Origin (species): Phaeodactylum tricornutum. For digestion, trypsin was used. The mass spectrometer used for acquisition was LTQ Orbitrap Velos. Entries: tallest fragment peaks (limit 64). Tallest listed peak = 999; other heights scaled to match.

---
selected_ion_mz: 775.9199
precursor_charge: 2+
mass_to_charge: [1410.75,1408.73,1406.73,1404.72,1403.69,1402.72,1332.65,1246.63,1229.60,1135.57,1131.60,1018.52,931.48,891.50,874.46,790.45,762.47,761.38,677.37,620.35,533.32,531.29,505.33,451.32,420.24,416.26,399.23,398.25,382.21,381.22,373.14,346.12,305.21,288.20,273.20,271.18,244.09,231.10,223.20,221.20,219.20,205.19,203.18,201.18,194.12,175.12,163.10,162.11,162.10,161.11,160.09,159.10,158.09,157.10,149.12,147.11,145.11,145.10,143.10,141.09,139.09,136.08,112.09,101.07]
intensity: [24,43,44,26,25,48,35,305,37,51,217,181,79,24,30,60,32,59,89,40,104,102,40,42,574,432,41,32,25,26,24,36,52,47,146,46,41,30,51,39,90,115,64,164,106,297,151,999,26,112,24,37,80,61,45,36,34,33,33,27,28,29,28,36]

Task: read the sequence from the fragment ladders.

The precursor ion at m/z 775.9199 carries charge 2+, so its neutral mass is 1549.825 Da.

y series (read from the C-terminus; start 19.018, water plus a proton):
y1 175.12: +156.10 = R
y2 288.20: +113.08 = L/I
y3 416.26: +128.06 = Q
y4 531.29: +115.03 = D
y6 761.38: +230.09 = tentatively E + T, or M + V, order unknown
y7 874.46: +113.08 = L/I
y8 931.48: +57.02 = G
y9 1018.52: +87.04 = S
y10 1131.60: +113.08 = L/I
From the final y ion to the full peptide (MH+): 419.23 = D with the terminal +304.21

b series, N-terminal residue first, counted from a proton (1.007):
b1 420.24: +419.23 = D with the terminal +304.21
b2 533.32: +113.08 = L/I
b3 620.35: +87.03 = S
b4 677.37: +57.02 = G
b5 790.45: +113.08 = L/I
b6 891.50: +101.05 = T
b8 1135.57: +244.07 = tentatively D + E, or M(+15.99) + P, order unknown
The last b ion falls 397.25 short of MH+ minus water, which corresponds to an unassigned stretch

b 891.50 plus y 531.29 differs from the neutral mass plus two protons by 129.05 = E

Peptide: [iTRAQ8plex]-DISGLTEDQLR | calculated mass: 1549.825 Da. The steps do not tell L from I, so the letters chosen there are not shown by the ladders.

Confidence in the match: very high, 99%
Annotation: 101.07 immonium Q, 112.09 immonium R-NH3, 158.09 y1-NH3, 175.12 y1, 231.10 internal TE, 244.09 internal DQ, 271.18 y2-NH3, 288.20 y2, 346.12 internal TED, 398.25 y3-H2O, 399.23 y3-NH3, 416.26 y3, 420.24 b1, 505.33 a2, 531.29 y4, 533.32 b2, 620.35 b3, 677.37 b4, 761.38 y6, 762.47 a5, 790.45 b5, 874.46 y7, 891.50 b6, 931.48 y8, 1018.52 y9, 1131.60 y10, 1135.57 b8, 1246.63 b9-NH3